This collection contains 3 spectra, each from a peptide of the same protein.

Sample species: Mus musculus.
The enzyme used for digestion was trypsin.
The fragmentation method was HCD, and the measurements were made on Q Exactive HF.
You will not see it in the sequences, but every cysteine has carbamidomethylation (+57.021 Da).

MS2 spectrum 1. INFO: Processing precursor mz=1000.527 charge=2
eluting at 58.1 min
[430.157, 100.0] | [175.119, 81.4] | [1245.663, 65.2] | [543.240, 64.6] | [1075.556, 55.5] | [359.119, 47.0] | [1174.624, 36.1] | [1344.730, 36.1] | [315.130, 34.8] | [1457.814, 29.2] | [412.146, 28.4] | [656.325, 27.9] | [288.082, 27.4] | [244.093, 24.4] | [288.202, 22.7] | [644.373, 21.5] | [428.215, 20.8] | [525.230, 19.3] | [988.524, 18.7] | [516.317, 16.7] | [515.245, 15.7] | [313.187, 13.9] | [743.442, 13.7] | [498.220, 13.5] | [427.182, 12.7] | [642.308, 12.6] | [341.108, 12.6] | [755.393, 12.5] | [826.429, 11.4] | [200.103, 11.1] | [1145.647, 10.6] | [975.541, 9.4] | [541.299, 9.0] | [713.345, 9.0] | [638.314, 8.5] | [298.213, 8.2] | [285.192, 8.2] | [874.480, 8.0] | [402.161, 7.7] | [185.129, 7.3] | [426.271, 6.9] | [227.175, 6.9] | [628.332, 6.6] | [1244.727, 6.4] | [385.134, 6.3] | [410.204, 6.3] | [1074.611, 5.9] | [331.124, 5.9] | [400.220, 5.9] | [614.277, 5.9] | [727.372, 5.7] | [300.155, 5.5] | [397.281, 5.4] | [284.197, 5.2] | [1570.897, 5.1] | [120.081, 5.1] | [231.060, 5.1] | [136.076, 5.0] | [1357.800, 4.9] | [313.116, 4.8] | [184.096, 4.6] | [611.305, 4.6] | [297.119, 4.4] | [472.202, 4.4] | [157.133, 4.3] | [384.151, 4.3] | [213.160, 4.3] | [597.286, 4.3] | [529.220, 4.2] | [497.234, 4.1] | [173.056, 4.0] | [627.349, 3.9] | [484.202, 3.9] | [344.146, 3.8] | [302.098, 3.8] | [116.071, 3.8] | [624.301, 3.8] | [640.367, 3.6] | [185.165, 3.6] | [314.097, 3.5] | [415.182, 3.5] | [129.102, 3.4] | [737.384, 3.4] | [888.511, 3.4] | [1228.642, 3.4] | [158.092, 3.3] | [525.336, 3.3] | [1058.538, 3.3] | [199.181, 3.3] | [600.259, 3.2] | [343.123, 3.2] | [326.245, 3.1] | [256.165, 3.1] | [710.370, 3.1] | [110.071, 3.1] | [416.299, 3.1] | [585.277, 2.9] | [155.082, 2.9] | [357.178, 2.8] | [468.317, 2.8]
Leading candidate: DDGAAILVAVSNMVQK[+100.0160]IR
Confidence: near certain
Also possible: none close
Marked peaks:
157.133 internal AI-CO
158.092 y1-NH3
173.056 internal DG
175.119 y1
185.129 internal AI
185.165 internal LV-CO
199.181 internal IL-CO
200.103 internal GAA
213.160 internal LV
227.175 internal IL
231.060 b2
244.093 internal DGA
256.165 internal AAI
284.197 internal LVA
288.082 b3
288.202 y2
298.213 internal AIL
313.187 internal GAAI
315.130 internal DGAA
326.245 internal ILV
331.124 a4
341.108 b4-H2O
357.178 internal QK[+100.0160]
359.119 b4
397.281 internal AILV
402.161 a5
412.146 b5-H2O
430.157 b5
515.245 a6
516.317 y3
525.230 b6-H2O
543.240 b6
627.349 y4-NH3
628.332 a7
638.314 b7-H2O
644.373 y4
656.325 b7
737.384 b8-H2O
743.442 y5
755.393 b8
826.429 b9
874.480 y6
988.524 y7
1058.538 y8-NH3
1075.556 y8
1174.624 y9
1228.642 y10-NH3
1245.663 y10
1344.730 y11
1457.814 y12
1570.897 y13

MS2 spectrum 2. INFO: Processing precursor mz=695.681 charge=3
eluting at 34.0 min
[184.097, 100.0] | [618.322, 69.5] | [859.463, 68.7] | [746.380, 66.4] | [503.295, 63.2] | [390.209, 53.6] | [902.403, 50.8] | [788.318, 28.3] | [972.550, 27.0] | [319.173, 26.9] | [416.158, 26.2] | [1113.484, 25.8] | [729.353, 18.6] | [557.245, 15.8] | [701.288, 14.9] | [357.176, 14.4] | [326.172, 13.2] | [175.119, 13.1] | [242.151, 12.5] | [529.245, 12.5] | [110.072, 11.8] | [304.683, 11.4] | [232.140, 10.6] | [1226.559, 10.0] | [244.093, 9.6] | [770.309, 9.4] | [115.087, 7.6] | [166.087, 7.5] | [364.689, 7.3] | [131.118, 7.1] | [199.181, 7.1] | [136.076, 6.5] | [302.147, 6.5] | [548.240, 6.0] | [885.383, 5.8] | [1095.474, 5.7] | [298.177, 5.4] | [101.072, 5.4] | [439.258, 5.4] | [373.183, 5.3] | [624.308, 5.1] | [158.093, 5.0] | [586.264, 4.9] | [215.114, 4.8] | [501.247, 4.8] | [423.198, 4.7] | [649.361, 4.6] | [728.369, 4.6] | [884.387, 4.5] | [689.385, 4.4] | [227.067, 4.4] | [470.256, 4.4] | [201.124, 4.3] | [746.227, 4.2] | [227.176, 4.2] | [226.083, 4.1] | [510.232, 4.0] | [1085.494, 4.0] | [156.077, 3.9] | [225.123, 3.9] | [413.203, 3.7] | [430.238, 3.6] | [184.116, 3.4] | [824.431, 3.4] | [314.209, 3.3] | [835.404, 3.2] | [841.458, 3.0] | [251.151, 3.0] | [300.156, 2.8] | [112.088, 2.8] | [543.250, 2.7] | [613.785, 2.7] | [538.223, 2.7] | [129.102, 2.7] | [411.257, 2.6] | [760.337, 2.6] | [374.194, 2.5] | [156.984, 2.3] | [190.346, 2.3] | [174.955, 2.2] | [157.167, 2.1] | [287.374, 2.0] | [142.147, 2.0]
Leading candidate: YDHLGDSPK[+100.0160]ILQDIASGR
Confidence: near certain
Also possible: none close
Marked peaks:
101.072 immonium Q
110.072 immonium H
112.088 immonium R-NH3
136.076 immonium Y
158.093 y1-NH3
175.119 y1
199.181 internal IL-CO
215.114 y2-NH3
227.176 internal IL
232.140 y2
242.151 internal LQ
244.093 internal QD
251.151 internal HL
298.177 internal PK[+100.0160]-CO
300.156 internal DIA
302.147 y3-NH3
319.173 y3
326.172 internal PK[+100.0160]
357.176 internal LQD
364.689 y7-H2O^2
373.183 y4-NH3
390.209 y4
413.203 internal SPK[+100.0160]
416.158 b3
423.198 internal DHLG
430.238 y8^2
439.258 internal PK[+100.0160]I
501.247 a4
503.295 y5
529.245 b4
548.240 b9-H2O^2
557.245 b9^2
586.264 b5
613.785 b10^2
618.322 y6
649.361 y11^2
701.288 b6
728.369 y7-H2O
729.353 y7-NH3
746.380 y7
770.309 b7-H2O
788.318 b7
841.458 y8-H2O
859.463 y8
885.383 b8
972.550 y9
1085.494 a9
1095.474 b9-H2O
1113.484 b9
1226.559 b10

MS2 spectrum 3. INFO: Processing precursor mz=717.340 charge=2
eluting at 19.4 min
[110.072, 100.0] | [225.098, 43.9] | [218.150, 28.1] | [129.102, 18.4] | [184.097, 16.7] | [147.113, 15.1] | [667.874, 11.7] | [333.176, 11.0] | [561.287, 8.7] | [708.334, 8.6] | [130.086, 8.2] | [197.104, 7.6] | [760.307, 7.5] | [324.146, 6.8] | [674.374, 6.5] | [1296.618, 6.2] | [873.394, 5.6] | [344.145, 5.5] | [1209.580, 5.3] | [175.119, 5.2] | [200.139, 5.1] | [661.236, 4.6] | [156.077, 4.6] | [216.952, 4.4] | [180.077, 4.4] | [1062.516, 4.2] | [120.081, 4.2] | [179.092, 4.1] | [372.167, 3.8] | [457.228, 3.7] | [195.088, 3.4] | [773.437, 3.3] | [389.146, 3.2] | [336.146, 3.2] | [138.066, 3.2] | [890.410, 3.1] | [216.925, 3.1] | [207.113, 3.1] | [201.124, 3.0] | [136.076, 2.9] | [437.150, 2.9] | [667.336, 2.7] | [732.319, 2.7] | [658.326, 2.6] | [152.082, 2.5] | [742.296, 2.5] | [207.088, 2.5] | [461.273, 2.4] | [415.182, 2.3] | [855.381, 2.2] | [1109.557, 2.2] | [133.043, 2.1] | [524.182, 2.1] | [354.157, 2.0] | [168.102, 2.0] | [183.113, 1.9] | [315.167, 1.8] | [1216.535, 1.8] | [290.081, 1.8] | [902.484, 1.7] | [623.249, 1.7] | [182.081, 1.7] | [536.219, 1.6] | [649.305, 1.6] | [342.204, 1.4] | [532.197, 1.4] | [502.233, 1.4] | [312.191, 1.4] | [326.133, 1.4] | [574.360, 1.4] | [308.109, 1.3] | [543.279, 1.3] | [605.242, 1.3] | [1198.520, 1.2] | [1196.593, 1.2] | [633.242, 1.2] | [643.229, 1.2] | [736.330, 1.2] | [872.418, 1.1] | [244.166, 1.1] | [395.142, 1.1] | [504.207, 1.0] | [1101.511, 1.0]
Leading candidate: HSFCEVLK[+100.0160]DAK
Confidence: near certain
Also possible: none close
Marked peaks:
110.072 immonium H
120.081 immonium F
129.102 y1-H2O
130.086 y1-NH3
133.043 immonium C(cam)
147.113 y1
197.104 a2
200.139 y2-H2O
201.124 y2-NH3
207.088 b2-H2O
218.150 y2
225.098 b2
290.081 internal CE
308.109 internal FC
315.167 y3-H2O
333.176 y3
342.204 internal LK[+100.0160]
344.145 internal K[+100.0160]D
354.157 b3-H2O
372.167 b3
389.146 internal CEV
415.182 internal K[+100.0160]DA
437.150 internal FCE
457.228 internal LK[+100.0160]D
502.233 internal CEVL
524.182 internal SFCE
532.197 b4
536.219 internal FCEV
543.279 y4-H2O
561.287 y4
633.242 a5
643.229 b5-H2O
661.236 b5
674.374 y5
708.334 precursor-H2O^2
742.296 b6-H2O
760.307 b6
773.437 y6
855.381 b7-H2O
873.394 b7
902.484 y7
1062.516 y8
1101.511 b8
1198.520 b9-H2O
1209.580 y9
1216.535 b9
1296.618 y10

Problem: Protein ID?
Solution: NADH-ubiquinone oxidoreductase 75 kDa subunit, mitochondrial (Ndufs1, Q91VD9).

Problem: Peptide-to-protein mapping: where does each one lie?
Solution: YDHLGDSPKILQDIASGR (442-459), HSFCEVLKDAK (460-470), DDGAAILVAVSNMVQKIR (484-501).

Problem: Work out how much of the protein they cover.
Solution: Coverage = 47/727 residues = 6%.